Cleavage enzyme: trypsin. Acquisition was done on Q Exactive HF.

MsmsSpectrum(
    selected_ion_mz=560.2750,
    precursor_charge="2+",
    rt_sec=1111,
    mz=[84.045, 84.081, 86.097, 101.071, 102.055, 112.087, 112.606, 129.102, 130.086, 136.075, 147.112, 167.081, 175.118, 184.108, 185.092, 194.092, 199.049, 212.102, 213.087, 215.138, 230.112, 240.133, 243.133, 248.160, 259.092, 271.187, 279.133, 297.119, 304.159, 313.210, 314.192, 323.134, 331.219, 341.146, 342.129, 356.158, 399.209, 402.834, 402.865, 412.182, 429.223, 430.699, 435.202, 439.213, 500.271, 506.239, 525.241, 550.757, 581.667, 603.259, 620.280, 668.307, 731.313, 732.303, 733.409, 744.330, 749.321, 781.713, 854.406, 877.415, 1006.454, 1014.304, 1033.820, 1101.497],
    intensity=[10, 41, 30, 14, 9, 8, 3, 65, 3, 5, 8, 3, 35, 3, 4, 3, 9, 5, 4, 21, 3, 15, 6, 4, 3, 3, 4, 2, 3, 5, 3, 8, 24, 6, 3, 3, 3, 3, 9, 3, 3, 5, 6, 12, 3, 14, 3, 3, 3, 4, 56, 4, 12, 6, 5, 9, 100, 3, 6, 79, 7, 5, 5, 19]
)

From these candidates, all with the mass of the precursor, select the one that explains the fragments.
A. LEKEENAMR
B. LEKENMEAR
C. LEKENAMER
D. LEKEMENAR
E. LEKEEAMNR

Which one? C, LEKENAMER. How many b and y ions does each candidate match? 8 for A, 9 for B, 11 for C, 8 for D and 8 for E.

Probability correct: 99%
Fragment matches:
84.045 → imm E-H2O
84.081 → imm K-NH3
86.097 → imm L/I
102.055 → imm E
112.087 → imm R-NH3
175.118 → y1
215.138 → a2
243.133 → b2
304.159 → y2
430.699 → y7-NH3 2+
435.202 → y3
439.213 → y7 2+
500.271 → b4
506.239 → y4
603.259 → y5-NH3
620.280 → y5
731.313 → y6-H2O
732.303 → y6-NH3
749.321 → y6
877.415 → y7
1006.454 → y8